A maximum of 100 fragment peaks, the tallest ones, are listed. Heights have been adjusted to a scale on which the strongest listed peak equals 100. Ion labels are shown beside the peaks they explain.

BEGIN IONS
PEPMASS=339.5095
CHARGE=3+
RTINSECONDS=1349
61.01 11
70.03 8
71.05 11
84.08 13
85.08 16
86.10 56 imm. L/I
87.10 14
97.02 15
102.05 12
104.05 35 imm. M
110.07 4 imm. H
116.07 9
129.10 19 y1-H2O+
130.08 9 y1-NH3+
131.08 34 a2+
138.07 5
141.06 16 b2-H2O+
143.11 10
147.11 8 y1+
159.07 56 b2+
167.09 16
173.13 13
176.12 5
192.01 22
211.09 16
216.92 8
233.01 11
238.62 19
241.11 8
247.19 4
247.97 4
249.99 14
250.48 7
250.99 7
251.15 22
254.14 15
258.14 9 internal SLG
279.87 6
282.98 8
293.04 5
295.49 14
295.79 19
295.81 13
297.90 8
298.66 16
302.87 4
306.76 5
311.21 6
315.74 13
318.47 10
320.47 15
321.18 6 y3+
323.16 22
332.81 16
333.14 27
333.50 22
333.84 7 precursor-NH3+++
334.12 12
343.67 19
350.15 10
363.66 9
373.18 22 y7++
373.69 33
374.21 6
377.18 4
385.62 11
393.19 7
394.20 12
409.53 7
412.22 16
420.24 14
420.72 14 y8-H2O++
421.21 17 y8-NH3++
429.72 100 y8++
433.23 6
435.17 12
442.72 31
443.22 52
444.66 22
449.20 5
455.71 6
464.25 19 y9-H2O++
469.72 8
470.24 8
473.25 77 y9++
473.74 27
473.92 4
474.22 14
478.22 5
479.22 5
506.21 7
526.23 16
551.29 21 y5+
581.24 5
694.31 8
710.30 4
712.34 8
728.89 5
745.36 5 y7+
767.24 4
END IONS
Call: ASLGHMVSSK (secure, 98%)
Mods: none
Formula: C42H73N13O14S
Precursor mass error: -5.3 ppm
Intensity explained: 36%
Bonds covered: 6 of 9
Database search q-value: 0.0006
Measured neutral mass: 1015.507 Da
Order taken from the database: G4-H5, M6-V7

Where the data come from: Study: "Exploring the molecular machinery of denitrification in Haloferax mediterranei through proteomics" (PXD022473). Sample: Haloferax mediterranei ATCC 33500. Recorded for this sample: strain: R-4 (ATCC 33500); material: membrane fraction (detergent micelles); genotype: wild type; treatment: anaerobic with 50 mM nitrate (denitrifying); time: 6 days anaerobic incubation; medium: 20% salt water with 0.5% yeast extract; extract: Triton X-100 solubilised membrane proteins; method: reversed-phase peptide LC, positive ESI QTOF, Auto MS/MS. The sample was digested using trypsin. The technique used to fragment the peptides was CID.